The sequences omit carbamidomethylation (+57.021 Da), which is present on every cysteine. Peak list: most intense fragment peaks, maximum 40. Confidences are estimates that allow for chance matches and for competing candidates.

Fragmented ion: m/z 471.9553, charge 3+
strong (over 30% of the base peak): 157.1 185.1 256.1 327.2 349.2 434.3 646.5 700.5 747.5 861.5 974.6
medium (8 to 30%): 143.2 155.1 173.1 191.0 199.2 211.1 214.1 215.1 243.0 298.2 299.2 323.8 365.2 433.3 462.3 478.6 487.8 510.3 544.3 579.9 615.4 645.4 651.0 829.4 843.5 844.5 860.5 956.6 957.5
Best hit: IAAAILNTPDLR(+10.01)K(+8.01) (secure)
Chemical formula: C50[13C]12H110N12[15N]6O18 | Mass error: -2.1 ppm | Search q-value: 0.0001 | Source protein: Aspartate aminotransferase, mitochondrial (GOT2, P00505) | Location: 326-338 | Species: Homo sapiens | Precursor neutral mass: 1412.844 Da | Residues whose order the peaks leave open: L11-R12
Peak labels: y7 at 861.5, y5 at 646.5, y3 at 434.3, y8 at 974.6, a2 at 157.1, b2 at 185.1, y6 at 747.5, b4 at 327.2, b3 at 256.1, y8^2+ at 487.8, y12^2+ at 651.0, y7-H2O at 843.5, b9^2+ at 433.3, y11^2+ at 615.4, y10^2+ at 579.9, y9^2+ at 544.3, y5^2+ at 323.8, y1 at 155.1, y6-H2O^2+ at 365.2

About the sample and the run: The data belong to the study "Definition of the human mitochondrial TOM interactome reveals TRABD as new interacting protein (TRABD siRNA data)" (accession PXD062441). The sample is from Homo sapiens. Experimental condition: strain: HEK293 Flp-In T-REx; material: whole cell lysate; medium: SILAC DMEM high glucose with 10% dialyzed FBS; time: 72 h after siRNA transfection; silac mix: TRABD siRNA versus non-targeting siRNA. Proteins were cut into peptides with trypsin. Spectra from Orbitrap Ascend, fragmentation method HCD. Expect fragment mass errors of up to 0.5 m/z.